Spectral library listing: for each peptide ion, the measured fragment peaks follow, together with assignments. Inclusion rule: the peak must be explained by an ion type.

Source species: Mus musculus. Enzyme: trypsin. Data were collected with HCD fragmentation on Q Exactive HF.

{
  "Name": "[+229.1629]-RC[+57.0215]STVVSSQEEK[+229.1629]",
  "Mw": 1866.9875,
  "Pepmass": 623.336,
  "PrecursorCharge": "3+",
  "masses": [230.171, 367.695, 376.275, 386.271, 417.229, 466.764, 467.265, 487.307, 505.318, 510.279, 616.352, 634.362, 706.385, 717.356, 734.383, 745.393, 762.422, 805.454, 816.424, 833.452, 849.451, 904.520, 932.516, 936.482],
  "heights": [100, 8, 82, 8, 7, 8, 9, 8, 47, 6, 9, 67, 7, 25, 9, 42, 7, 39, 27, 20, 10, 19, 7, 29],
  "assignment": ["intact tag", "b4²⁺", "y1", "b1", "b5²⁺", "b6²⁺", "b6²⁺ 13C", "y2-H2O", "y2", "b7²⁺", "y3-H2O", "y3", "a4", "b4-NH3", "b4", "y4-NH3", "y4", "a5", "b5-NH3", "b5", "y5", "a6", "b6", "y6"]
}
Confidence: 99%

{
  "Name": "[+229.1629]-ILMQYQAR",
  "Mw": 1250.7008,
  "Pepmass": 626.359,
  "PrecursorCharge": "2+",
  "masses": [136.076, 158.092, 175.119, 200.103, 217.137, 229.130, 230.170, 245.132, 246.156, 260.106, 264.134, 292.129, 315.259, 343.254, 357.188, 363.166, 373.190, 374.215, 420.188, 423.170, 428.343, 456.338, 520.251, 536.253, 537.278, 559.385, 587.379, 648.311, 665.337, 687.443, 715.438, 796.377, 850.506, 878.501, 909.461],
  "heights": [43, 25, 48, 3, 5, 7, 100, 5, 7, 14, 4, 18, 28, 33, 6, 4, 13, 4, 6, 5, 4, 44, 4, 4, 6, 3, 37, 4, 6, 7, 36, 10, 5, 8, 21],
  "assignment": ["immonium Y", "y1-NH3", "y1", "internal QA", "internal LM-CO", "y2-NH3", "intact tag", "internal LM", "y2", "internal MQ", "internal QY-CO", "internal QY", "a1", "b1", "y3-NH3", "internal YQA", "internal LMQ", "y3", "internal QYQ", "internal MQY", "a2", "b2", "y4-NH3", "internal LMQY", "y4", "a3", "b3", "y5-NH3", "y5", "a4", "b4", "y6", "a5", "b5", "y7"]
}
Confidence: 99%

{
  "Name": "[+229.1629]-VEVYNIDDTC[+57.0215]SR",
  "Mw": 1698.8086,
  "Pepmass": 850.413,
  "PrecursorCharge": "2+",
  "masses": [133.043, 136.076, 158.092, 175.119, 228.134, 229.118, 230.170, 245.125, 262.086, 262.151, 278.114, 301.243, 329.238, 405.155, 422.181, 430.287, 458.281, 506.202, 506.223, 523.229, 529.355, 557.349, 620.245, 638.256, 692.418, 720.413, 753.285, 806.460, 834.455, 947.542, 963.386, 980.412, 1062.568, 1143.470, 1177.591],
  "heights": [11, 20, 12, 34, 3, 7, 100, 10, 9, 10, 11, 34, 30, 11, 3, 10, 59, 4, 3, 63, 10, 31, 4, 30, 3, 17, 3, 3, 24, 2, 3, 3, 9, 9, 3],
  "assignment": ["immonium C(cam)", "immonium Y", "y1-NH3", "y1", "internal NI", "internal EV", "intact tag", "y2-NH3", "internal TC[+57.0215]", "y2", "internal YN", "a1", "b1", "y3-NH3", "y3", "a2", "b2", "y4-NH3", "internal EVYN", "y4", "a3", "b3", "y5-H2O", "y5", "a4", "b4", "y6", "a5", "b5", "b6", "y8-NH3", "y8", "b7", "y9", "b8"]
}
Confidence: 99%

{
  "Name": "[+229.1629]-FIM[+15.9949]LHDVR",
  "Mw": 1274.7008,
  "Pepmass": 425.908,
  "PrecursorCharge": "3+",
  "masses": [120.081, 158.092, 175.119, 230.170, 251.150, 253.093, 257.161, 263.641, 274.187, 349.243, 372.188, 377.238, 389.214, 462.327, 490.323, 526.273, 573.360, 637.358, 639.357, 686.444, 722.394],
  "heights": [13, 11, 39, 38, 4, 16, 7, 6, 100, 22, 2, 61, 22, 18, 42, 12, 22, 7, 3, 3, 3],
  "assignment": ["immonium F", "y1-NH3", "y1", "intact tag", "internal LH", "internal HD", "y2-NH3", "y4²⁺", "y2", "a1", "y3-NH3", "b1", "y3", "a2", "b2", "y4", "b3-CH4SO", "b3", "y5", "b4-CH4SO", "y6-CH4SO"]
}
Confidence: 99%